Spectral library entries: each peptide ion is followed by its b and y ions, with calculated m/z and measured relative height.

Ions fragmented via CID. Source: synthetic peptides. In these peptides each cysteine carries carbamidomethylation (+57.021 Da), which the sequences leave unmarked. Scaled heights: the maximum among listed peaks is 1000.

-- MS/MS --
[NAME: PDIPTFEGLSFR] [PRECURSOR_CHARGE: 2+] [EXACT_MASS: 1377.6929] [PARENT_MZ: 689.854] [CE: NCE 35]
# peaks
213.087=114 = b2
322.187=11 = y2
326.171=185 = b3
409.219=41 = y3
423.224=30 = b4
428.222=3 = y7++
478.745=1 = y8++
522.303=26 = y4
524.271=12 = b5
527.272=86 = y9++
579.325=76 = y5
583.814=124 = y10++
641.327=2 = y11++
671.340=62 = b6
708.367=63 = y6
800.383=31 = b7
855.436=47 = y7
857.404=12 = b8
956.484=69 = y8
970.488=23 = b9
1053.536=1000 = y9
1057.520=13 = b10
1166.620=47 = y10
1204.589=6 = b11
1281.647=8 = y11

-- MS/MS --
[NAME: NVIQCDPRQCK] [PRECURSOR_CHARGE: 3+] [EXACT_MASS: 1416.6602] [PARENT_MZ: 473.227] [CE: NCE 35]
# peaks
147.113=1 = y1
214.119=119 = b2
218.105=1 = y3++
296.155=1 = y4++
307.143=1 = y2
327.203=37 = b3
344.682=384 = y5++
402.195=17 = y6++
435.202=16 = y3
455.261=17 = b4
482.210=26 = y7++
492.240=1 = b8++
546.240=196 = y8++
556.269=1 = b9++
591.303=3 = y4
602.782=1000 = y9++
615.292=3 = b5
652.316=11 = y10++
688.356=14 = y5
730.319=125 = b6
803.383=1 = y6
827.372=1 = b7
963.414=1 = y7

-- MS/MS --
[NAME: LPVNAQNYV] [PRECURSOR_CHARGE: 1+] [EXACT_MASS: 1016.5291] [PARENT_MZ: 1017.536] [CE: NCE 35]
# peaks
310.213=8 = b3
395.193=9 = y3
424.255=155 = b4
495.293=295 = b5
523.251=56 = y4
594.288=15 = y5
623.351=464 = b6
708.331=146 = y6
737.394=581 = b7
807.400=34 = y7
900.457=1000 = b8
904.452=229 = y8

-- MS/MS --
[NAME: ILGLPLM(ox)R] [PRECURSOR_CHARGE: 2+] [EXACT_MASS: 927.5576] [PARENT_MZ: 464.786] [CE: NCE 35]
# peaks
175.119=89 = y1
227.175=267 = b2
266.649=27 = y4++
284.197=200 = b3
322.154=31 = y2
323.191=22 = y5++
397.281=455 = b4
408.244=195 = y7++
435.238=78 = y3
494.334=16 = b5
532.291=981 = y4
607.418=37 = b6
645.375=60 = y5
702.397=1000 = y6
754.453=52 = b7
815.481=88 = y7

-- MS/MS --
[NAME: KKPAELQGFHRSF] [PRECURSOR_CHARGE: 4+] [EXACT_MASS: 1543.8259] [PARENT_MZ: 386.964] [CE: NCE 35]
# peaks
129.102=33 = b2++
142.434=1 = b4+++
166.086=26 = y1
185.448=1 = b5+++
205.113=27 = y3++
253.118=24 = y2
257.197=5 = b2
265.829=2 = b7+++
273.643=189 = y4++
277.668=15 = b5++
293.480=14 = y7+++
333.859=1 = b9+++
334.211=1 = b6++
354.250=22 = b3
374.189=104 = y9+++
375.688=282 = y6++
398.240=12 = b7++
409.219=182 = y3
425.287=19 = b4
426.751=52 = b8++
431.579=832 = b11+++
439.717=172 = y7++
460.590=5 = b12+++
472.918=463 = y12+++
496.259=1000 = y8++
500.285=15 = b9++
546.278=242 = y4
554.330=9 = b5
560.780=96 = y9++
596.299=34 = y10++
644.825=36 = y11++
646.865=2 = b11++
667.414=4 = b6
690.381=2 = b12++
693.347=13 = y5
750.368=75 = y6
852.494=2 = b8
878.427=4 = y7
991.511=1 = y8

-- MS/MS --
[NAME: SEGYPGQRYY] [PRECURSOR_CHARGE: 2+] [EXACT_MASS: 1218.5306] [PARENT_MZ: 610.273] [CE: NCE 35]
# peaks
182.081=5 = y1
217.082=63 = b2
274.103=132 = b3
345.145=19 = y2
392.193=144 = y6++
437.167=212 = b4
438.204=34 = b8++
473.725=25 = y7++
501.246=36 = y3
502.235=75 = y8++
519.736=86 = b9++
534.219=11 = b5
566.757=4 = y9++
591.241=5 = b6
629.304=9 = y4
686.326=35 = y5
719.299=15 = b7
783.378=1000 = y6
875.401=26 = b8
946.442=16 = y7
1003.463=79 = y8
1038.464=18 = b9
1132.506=1 = y9

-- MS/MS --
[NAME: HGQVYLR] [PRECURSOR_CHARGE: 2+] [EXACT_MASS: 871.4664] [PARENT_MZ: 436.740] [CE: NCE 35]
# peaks
175.119=111 = y1
195.088=348 = b2
288.203=59 = y2
293.143=10 = b5++
323.146=88 = b3
339.700=6 = y5++
349.685=7 = b6++
368.211=3 = y6++
422.215=112 = b4
451.266=171 = y3
550.335=339 = y4
585.278=81 = b5
678.393=520 = y5
698.362=127 = b6
735.415=1000 = y6

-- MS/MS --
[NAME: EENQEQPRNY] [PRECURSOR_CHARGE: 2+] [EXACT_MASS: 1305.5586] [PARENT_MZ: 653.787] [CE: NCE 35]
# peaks
259.092=7 = b2
296.124=20 = y2
339.172=1 = y5++
373.135=14 = b3
452.225=30 = y3
467.723=11 = y7++
501.194=29 = b4
524.744=57 = y8++
549.278=1000 = y4
563.250=58 = b9++
589.265=3 = y9++
630.237=55 = b5
677.337=140 = y5
758.295=192 = b6
806.379=75 = y6
855.348=6 = b7
934.438=12 = y7
1011.449=18 = b8
1048.481=30 = y8
1125.492=3 = b9

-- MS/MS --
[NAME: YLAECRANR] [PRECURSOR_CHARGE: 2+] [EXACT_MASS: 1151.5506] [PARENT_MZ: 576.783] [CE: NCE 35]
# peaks
175.119=127 = y1
277.155=298 = b2
289.162=53 = y2
338.669=1000 = y5++
348.192=82 = b3
360.199=195 = y3
397.187=3 = b6++
403.190=46 = y6++
438.709=240 = y7++
477.234=61 = b4
495.251=179 = y8++
516.300=33 = y4
637.265=14 = b5
676.331=102 = y5
793.366=123 = b6
805.373=31 = y6
864.403=54 = b7
876.410=110 = y7
978.446=466 = b8
989.495=12 = y8